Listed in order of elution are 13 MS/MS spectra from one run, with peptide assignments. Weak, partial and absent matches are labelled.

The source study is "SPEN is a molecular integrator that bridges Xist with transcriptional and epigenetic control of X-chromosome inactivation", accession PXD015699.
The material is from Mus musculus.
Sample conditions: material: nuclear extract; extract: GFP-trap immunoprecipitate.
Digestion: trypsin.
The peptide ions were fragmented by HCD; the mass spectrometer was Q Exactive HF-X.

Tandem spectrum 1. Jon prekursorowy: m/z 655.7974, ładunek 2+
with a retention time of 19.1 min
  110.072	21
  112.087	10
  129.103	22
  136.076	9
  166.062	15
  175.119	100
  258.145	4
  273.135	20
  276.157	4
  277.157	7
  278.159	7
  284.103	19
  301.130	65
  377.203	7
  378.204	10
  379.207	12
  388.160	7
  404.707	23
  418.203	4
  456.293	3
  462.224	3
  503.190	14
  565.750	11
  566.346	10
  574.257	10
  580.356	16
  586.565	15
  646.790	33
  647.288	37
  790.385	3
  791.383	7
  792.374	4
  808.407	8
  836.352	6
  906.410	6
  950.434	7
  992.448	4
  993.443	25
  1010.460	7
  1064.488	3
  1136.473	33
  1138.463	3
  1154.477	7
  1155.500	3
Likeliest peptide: YHSDFSRQDR
ID confidence: almost certain
Bonds covered: 6 of 9; Species: Mus musculus; Neutral mass: 1309.580 Da; Order not shown by the fragments: F5-R7, Q8-D9
Assigned peaks: 175.119 -> y1 | 301.130 -> b2 | 647.288 -> precursor-NH3²⁺ | 1136.473 -> b9 | 646.790 -> precursor-H2O²⁺ | 993.443 -> y8-NH3 | 404.707 -> y6²⁺ | 110.072 -> H immonium | 273.135 -> a2 | 503.190 -> b4 | 565.750 -> y9-NH3²⁺ | 574.257 -> y9²⁺ | 112.087 -> R-NH3 immonium | 136.076 -> Y immonium | 808.407 -> y6 | 791.383 -> y6-NH3 | 388.160 -> b3 | 1010.460 -> y8 | 906.410 -> y7-NH3 | 992.448 -> y8-H2O | 418.203 -> y3 | 790.385 -> y6-H2O | 462.224 -> y7²⁺

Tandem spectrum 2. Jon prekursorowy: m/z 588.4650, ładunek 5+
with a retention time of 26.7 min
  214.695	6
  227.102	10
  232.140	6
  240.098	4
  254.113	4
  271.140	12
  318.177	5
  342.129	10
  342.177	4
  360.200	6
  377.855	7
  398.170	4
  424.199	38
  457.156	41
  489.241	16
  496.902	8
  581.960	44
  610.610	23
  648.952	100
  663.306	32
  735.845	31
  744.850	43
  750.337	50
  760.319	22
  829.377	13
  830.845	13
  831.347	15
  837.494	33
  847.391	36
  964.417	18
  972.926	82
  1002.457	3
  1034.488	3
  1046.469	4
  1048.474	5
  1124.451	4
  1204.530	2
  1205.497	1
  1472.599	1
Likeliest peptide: QRTSGSGFHREGSTPEDDFPSSSGNGNK
ID confidence: highly likely
Bonds covered: 8 of 27; Species: Mus musculus; Neutral mass: 2937.289 Da; Order not shown by the fragments: Q1-T14, P15-D17, G24-N25, G26-K28
Assigned peaks: 648.952 -> b18³⁺ | 972.926 -> b18²⁺ | 750.337 -> y8 | 744.850 -> b14²⁺ | 457.156 -> int PEDD | 424.199 -> y9²⁺ | 847.391 -> y9 | 663.306 -> y7 | 735.845 -> b14-H2O²⁺ | 610.610 -> b17³⁺ | 964.417 -> b18-NH3²⁺ | 489.241 -> y5 | 829.377 -> y9-H2O | 342.129 -> int PED | 227.102 -> int PE | 496.902 -> b14³⁺ | 318.177 -> y3

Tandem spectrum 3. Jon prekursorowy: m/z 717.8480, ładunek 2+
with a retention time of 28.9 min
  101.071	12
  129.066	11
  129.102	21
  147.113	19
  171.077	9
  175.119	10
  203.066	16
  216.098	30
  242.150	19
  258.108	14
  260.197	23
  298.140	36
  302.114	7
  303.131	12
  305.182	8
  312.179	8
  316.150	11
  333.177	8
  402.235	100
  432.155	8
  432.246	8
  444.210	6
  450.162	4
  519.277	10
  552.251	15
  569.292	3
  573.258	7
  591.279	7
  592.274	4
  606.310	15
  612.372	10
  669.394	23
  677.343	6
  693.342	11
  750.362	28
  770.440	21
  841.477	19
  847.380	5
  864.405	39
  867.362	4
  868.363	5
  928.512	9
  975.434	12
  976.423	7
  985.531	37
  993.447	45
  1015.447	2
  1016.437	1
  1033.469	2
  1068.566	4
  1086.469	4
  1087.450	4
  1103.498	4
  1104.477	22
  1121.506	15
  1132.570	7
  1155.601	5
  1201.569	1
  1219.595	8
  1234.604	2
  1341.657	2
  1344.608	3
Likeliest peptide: TNSM(+15.99)GSATGPLPGTK
ID confidence: almost certain
Bonds covered: 11 of 14; Neutral mass: 1433.681 Da; Order not shown by the fragments: T1-N2, P10-L11, G13-T14
Assigned peaks: 402.235 -> y4 | 985.531 -> y11 | 216.098 -> b2 | 669.394 -> y7 | 770.440 -> y8 | 129.102 -> y1-H2O | 841.477 -> y9 | 147.113 -> y1 | 303.131 -> b3 | 612.372 -> y6 | 928.512 -> y10 | 305.182 -> y3 | 1219.595 -> y13 | 432.155 -> b4-H2O | 1132.570 -> y12 | 1155.601 -> y13-CH4SO | 450.162 -> b4 | 1068.566 -> y12-CH4SO | 1015.447 -> b11-H2O | 1033.469 -> b11 | 1016.437 -> b11-NH3
Probably mixed in: DSLQENGSSSGDLK, charge 2, m/z 718.83; its peaks: 203.066 -> b2 | 260.197 -> y2 | 316.150 -> b3 | 432.246 -> y4 | 444.210 -> b4 | 519.277 -> y5 | 606.310 -> y6 | 693.342 -> y7 | 750.362 -> y8 | 864.405 -> y9 | 993.447 -> y10 | 1121.506 -> y11

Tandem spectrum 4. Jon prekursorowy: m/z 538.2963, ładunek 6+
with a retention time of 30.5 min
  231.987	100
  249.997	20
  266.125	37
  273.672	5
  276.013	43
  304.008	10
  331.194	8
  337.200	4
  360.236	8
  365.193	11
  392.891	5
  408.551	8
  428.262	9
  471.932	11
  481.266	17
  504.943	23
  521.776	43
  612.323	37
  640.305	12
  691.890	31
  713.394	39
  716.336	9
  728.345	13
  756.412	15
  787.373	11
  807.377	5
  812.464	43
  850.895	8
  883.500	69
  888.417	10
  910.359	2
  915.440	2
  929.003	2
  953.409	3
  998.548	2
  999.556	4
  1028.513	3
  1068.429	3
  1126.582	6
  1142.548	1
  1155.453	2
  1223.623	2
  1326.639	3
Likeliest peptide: VARPERPRVDAGHAFLTKPPAREPASSPSK
ID confidence: about even
Neutral mass: 3223.734 Da
Assigned peaks: 266.125 -> int AGH | 612.323 -> y12²⁺ | 504.943 -> b14³⁺ | 481.266 -> b13³⁺ | 756.412 -> b21³⁺ | 331.194 -> y3 | 408.551 -> y12³⁺ | 1126.582 -> y11 | 392.891 -> b10³⁺ | 929.003 -> b17-NH3²⁺ | 1223.623 -> y12

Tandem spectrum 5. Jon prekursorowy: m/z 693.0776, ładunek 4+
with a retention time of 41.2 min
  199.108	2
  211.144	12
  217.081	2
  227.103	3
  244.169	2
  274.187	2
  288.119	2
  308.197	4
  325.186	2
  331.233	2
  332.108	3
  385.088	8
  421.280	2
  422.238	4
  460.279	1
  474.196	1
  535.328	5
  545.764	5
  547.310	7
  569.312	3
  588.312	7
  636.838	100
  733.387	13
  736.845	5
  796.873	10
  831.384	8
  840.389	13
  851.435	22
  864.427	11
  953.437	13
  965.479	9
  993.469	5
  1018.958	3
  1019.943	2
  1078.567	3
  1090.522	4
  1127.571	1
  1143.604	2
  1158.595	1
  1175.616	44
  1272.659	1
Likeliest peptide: TDDVHAKDNTRPGANSPEMWSEAIK
ID confidence: highly likely
Bonds covered: 10 of 24; Species: Mus musculus; Neutral mass: 2768.281 Da; Order not shown by the fragments: T1-D2, V4-N15, A23-K25
Assigned peaks: 733.387 -> y6 | 953.437 -> b18²⁺ | 840.389 -> b16²⁺ | 864.427 -> y7 | 796.873 -> b15²⁺ | 831.384 -> b16-H2O²⁺ | 547.310 -> y5 | 993.469 -> y8 | 545.764 -> y9²⁺ | 1090.522 -> y9 | 1018.958 -> b19²⁺ | 332.108 -> b3 | 217.081 -> b2 | 331.233 -> y3 | 288.119 -> int SEA | 474.196 -> int WSEA | 460.279 -> y4
Probably mixed in: IPPLNPGQGPGPNK, charge 2, m/z 693.38; its peaks: 211.144 -> b2 | 308.197 -> b3 | 421.280 -> b4 | 851.435 -> y9 | 965.479 -> y10 | 1078.567 -> y11 | 1175.616 -> y12

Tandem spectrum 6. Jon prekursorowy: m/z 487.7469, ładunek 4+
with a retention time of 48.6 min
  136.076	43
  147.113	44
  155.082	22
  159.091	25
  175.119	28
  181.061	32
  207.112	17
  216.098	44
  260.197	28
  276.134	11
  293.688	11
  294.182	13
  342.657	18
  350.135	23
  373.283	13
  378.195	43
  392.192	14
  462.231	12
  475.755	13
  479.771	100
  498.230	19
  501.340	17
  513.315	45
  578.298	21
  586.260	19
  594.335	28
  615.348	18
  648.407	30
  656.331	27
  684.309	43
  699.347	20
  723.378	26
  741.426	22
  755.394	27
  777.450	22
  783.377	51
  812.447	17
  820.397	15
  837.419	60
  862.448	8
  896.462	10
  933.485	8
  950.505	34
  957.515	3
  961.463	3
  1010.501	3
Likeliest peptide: SQPERDWVLNEFRSGK
ID confidence: highly likely
Bonds covered: 6 of 15; Species: Mus musculus; Neutral mass: 1946.958 Da; Order not shown by the fragments: S1-Q2, P3-V8, F12-G15
Assigned peaks: 837.419 -> y7 | 783.377 -> int PERDWV | 147.113 -> y1 | 216.098 -> b2 | 684.309 -> int PERDW | 950.505 -> y8 | 594.335 -> y5 | 723.378 -> y6 | 159.091 -> W immonium | 578.298 -> y14³⁺ | 498.230 -> int PERD | 820.397 -> y7-NH3 | 475.755 -> y8²⁺ | 933.485 -> y8-NH3

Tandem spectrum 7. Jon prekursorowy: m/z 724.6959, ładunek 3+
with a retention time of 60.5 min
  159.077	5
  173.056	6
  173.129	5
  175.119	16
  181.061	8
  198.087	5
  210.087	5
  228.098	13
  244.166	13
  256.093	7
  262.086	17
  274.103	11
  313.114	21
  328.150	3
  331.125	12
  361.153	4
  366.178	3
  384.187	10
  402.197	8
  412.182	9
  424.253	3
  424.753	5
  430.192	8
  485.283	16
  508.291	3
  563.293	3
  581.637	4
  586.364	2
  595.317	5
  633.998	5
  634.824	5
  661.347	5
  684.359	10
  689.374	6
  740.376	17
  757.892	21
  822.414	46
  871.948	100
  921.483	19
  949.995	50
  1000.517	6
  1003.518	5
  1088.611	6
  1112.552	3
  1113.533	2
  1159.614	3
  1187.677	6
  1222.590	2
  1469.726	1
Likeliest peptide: DGTGVVEFVRKEDMTYAVR
ID confidence: almost certain
Bonds covered: 11 of 18; Species: Mus musculus; Neutral mass: 2171.066 Da; Order not shown by the fragments: D1-G2, R10-D13, M14-T15, Y16-V18
Assigned peaks: 871.948 -> y14²⁺ | 949.995 -> y16²⁺ | 822.414 -> y13²⁺ | 313.114 -> b4-H2O | 757.892 -> y12²⁺ | 921.483 -> y15²⁺ | 740.376 -> y6 | 175.119 -> y1 | 331.125 -> b4 | 274.103 -> b3 | 684.359 -> y11²⁺ | 412.182 -> b5-H2O | 402.197 -> a5 | 430.192 -> b5 | 256.093 -> b3-H2O | 173.056 -> b2 | 1000.517 -> y17²⁺ | 634.824 -> y10²⁺ | 159.077 -> int GT | 508.291 -> y4

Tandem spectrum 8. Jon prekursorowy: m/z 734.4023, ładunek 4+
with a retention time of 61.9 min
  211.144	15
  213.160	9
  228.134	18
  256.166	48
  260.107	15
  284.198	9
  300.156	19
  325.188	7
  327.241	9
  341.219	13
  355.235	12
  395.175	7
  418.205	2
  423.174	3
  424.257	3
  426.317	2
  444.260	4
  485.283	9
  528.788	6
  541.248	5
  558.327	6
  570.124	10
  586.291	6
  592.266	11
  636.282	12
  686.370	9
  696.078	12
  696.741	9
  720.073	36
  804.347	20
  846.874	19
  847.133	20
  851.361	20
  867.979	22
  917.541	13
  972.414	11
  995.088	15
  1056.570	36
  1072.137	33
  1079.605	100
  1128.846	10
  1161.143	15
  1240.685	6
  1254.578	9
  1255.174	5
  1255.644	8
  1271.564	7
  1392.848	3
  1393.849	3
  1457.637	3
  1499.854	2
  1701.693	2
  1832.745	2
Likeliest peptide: AALVAGMYPNLVHVDRENVILTGPKEK
ID confidence: highly likely
Bonds covered: 7 of 26; Species: Mus musculus; Neutral mass: 2933.580 Da; Order not shown by the fragments: A1-L3, G6-M7, P9-V12, H13-T22, G23-K27
Assigned peaks: 1079.605 -> y19²⁺ | 256.166 -> b3 | 720.073 -> y19³⁺ | 867.979 -> y15²⁺ | 228.134 -> int VAG | 260.107 -> int AGM | 1161.143 -> y20²⁺ | 341.219 -> int LVAG | 355.235 -> b4 | 284.198 -> int ALV | 327.241 -> a4 | 325.188 -> int PNL | 558.327 -> y5 | 1255.174 -> y22²⁺ | 424.257 -> int PNLV

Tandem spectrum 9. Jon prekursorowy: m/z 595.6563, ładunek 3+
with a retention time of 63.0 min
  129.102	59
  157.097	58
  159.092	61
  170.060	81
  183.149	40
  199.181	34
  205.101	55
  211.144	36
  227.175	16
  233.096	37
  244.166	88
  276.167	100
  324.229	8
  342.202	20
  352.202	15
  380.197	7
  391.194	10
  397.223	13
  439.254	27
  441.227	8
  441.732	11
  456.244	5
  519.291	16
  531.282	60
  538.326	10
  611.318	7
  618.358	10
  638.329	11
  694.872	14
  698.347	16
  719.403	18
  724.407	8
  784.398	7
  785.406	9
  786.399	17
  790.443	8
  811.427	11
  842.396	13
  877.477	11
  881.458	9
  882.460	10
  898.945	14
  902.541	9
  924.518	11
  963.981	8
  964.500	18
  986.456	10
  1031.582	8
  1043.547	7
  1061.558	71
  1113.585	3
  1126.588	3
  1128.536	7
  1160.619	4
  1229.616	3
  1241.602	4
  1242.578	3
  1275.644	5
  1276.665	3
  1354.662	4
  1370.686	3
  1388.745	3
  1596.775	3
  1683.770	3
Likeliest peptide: WPLLDVPSSATVKDTR
ID confidence: almost certain
Bonds covered: 12 of 15; Species: Mus musculus; Neutral mass: 1783.947 Da; Order not shown by the fragments: W1-L3, T15-R16
Assigned peaks: 276.167 -> y2 | 1061.558 -> y10 | 159.092 -> W immonium | 531.282 -> y10²⁺ | 439.254 -> int PLLD | 342.202 -> int LLD | 719.403 -> y6 | 964.500 -> y9 | 519.291 -> y4 | 694.872 -> y13²⁺ | 397.223 -> b3 | 638.329 -> y12²⁺ | 877.477 -> y8 | 618.358 -> y5 | 538.326 -> int PLLDV | 391.194 -> y3 | 324.229 -> int PLL | 724.407 -> b6 | 790.443 -> y7 | 1043.547 -> y10-H2O | 1275.644 -> y12 | 1160.619 -> y11 | 1388.745 -> y13

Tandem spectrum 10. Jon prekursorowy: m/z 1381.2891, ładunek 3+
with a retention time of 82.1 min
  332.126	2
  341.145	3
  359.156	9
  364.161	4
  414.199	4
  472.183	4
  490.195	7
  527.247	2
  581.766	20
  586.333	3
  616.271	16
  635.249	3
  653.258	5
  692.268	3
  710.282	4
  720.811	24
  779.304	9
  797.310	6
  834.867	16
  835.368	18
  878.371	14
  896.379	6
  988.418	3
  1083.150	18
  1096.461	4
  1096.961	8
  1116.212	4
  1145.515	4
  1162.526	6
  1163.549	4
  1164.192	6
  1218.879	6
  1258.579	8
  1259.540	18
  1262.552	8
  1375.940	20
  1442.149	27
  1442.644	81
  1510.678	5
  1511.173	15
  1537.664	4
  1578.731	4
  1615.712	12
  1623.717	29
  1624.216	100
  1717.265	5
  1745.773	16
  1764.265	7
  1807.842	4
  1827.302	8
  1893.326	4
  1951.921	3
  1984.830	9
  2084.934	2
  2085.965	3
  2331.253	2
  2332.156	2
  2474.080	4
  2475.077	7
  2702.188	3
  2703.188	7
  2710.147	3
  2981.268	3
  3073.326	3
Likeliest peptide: SAAEMYGSVPEHPSPSPLLSSSFDLDYDFQRDYYDR
ID confidence: highly likely
Bonds covered: 13 of 35; Species: Mus musculus; Neutral mass: 4140.845 Da; Order not shown by the fragments: S1-E4, P10-E11, P13-L19, S20-D24, L25-D26, Y27-D28, F29-D32, Y33-R36
Assigned peaks: 1442.644 -> y24²⁺+i | 1442.149 -> y24²⁺ | 720.811 -> y10²⁺ | 581.766 -> y8²⁺ | 1259.540 -> b12 | 835.368 -> y12²⁺+i | 616.271 -> y4 | 834.867 -> y12²⁺ | 1511.173 -> y25²⁺+i | 878.371 -> b9-H2O | 779.304 -> b8-H2O | 359.156 -> b4 | 1096.961 -> y17²⁺+i | 490.195 -> b5 | 896.379 -> b9 | 1162.526 -> y8 | 797.310 -> b8 | 653.258 -> b6 | 1510.678 -> y25²⁺ | 364.161 -> int PEH | 1096.461 -> y17²⁺ | 472.183 -> b5-H2O | 710.282 -> b7 | 635.249 -> b6-H2O | 692.268 -> b7-H2O | 341.145 -> b4-H2O | 332.126 -> int AEM

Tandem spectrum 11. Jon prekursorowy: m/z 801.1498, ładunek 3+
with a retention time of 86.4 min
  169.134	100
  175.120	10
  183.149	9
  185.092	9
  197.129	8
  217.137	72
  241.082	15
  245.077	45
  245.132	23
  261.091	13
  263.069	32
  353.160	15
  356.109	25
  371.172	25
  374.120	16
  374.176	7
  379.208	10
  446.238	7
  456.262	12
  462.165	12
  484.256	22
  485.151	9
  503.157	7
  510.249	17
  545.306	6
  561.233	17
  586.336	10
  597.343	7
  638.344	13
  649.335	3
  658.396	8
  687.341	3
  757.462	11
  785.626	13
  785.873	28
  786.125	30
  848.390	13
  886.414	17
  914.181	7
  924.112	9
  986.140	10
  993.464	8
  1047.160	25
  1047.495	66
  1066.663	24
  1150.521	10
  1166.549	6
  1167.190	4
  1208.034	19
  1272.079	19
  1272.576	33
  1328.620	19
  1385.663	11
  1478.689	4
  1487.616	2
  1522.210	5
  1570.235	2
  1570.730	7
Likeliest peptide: QLLQAKPFQPALPLVVLVPSSR
ID confidence: highly likely
Bonds covered: 6 of 21; Species: Mus musculus; Neutral mass: 2400.428 Da; Order not shown by the fragments: Q1-L12, P13-V15, P19-S21
Assigned peaks: 1066.663 -> y10 | 757.462 -> y7 | 175.120 -> y1 | 658.396 -> y6 | 446.238 -> y4 | 545.306 -> y5

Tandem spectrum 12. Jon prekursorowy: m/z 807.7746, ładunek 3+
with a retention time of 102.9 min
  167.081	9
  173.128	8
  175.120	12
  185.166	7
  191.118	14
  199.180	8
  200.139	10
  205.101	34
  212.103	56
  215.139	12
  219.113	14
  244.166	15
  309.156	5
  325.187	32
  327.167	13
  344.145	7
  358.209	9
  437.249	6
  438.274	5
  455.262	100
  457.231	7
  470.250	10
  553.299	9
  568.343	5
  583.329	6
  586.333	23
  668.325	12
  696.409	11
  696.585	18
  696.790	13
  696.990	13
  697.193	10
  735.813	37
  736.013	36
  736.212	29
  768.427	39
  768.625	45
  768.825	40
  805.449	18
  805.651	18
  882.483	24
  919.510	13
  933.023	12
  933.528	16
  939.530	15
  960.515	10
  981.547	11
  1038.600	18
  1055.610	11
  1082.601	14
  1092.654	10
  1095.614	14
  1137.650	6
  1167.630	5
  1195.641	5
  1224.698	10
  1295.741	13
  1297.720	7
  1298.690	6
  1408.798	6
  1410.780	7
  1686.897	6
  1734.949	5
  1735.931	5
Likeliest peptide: TMPNILDDIIASVVENKIPPNK
ID confidence: highly likely
Bonds covered: 10 of 21; Species: Mus musculus; Neutral mass: 2420.302 Da; Order not shown by the fragments: T1-I5, L6-I9, E15-K17, P20-K22
Assigned peaks: 455.262 -> y4 | 205.101 -> a2 | 325.187 -> int PNI | 1038.600 -> y9 | 933.528 -> y17²⁺+i | 939.530 -> y8 | 1295.741 -> y12 | 668.325 -> int PNILDD | 933.023 -> y17²⁺ | 696.409 -> y13-NH3²⁺ | 1224.698 -> y11 | 553.299 -> int PNILD | 358.209 -> y3 | 344.145 -> int LDD | 457.231 -> int ILDD | 437.249 -> y4-H2O | 1137.650 -> y10 | 1408.798 -> y13 | 1734.949 -> y16-NH3 | 309.156 -> int PPN | 568.343 -> y5 | 438.274 -> int PNIL

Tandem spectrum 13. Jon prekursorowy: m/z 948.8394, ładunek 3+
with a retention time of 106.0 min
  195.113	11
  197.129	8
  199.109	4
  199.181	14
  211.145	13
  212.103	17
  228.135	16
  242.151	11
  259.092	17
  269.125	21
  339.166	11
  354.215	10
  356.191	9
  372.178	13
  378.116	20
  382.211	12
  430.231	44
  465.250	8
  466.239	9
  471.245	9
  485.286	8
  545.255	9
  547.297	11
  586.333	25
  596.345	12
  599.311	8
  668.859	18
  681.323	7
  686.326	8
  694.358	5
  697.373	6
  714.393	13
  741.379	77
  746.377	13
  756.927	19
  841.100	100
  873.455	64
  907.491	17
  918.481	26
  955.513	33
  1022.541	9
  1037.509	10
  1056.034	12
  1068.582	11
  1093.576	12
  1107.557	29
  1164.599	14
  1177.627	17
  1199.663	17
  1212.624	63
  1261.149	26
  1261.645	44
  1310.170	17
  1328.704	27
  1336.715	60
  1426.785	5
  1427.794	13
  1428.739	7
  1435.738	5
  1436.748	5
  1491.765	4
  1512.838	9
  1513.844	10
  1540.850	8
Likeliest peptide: LLPPPICFQGPFVQVDELMEIFRR
ID confidence: highly likely
Bonds covered: 8 of 23; Neutral mass: 2843.496 Da; Order not shown by the fragments: P5-I6, F8-Q9, G10-V13, Q14-D16, E17-R24
Assigned peaks: 841.100 -> y21³⁺ | 873.455 -> y22³⁺ | 1212.624 -> y20²⁺ | 1261.645 -> y21²⁺+i | 1107.557 -> y18²⁺ | 918.481 -> y15²⁺ | 1261.149 -> y21²⁺ | 199.181 -> a2 | 1056.034 -> y17²⁺ | 1093.576 -> y8 | 547.297 -> y8²⁺ | 1436.748 -> y11+i | 1435.738 -> y11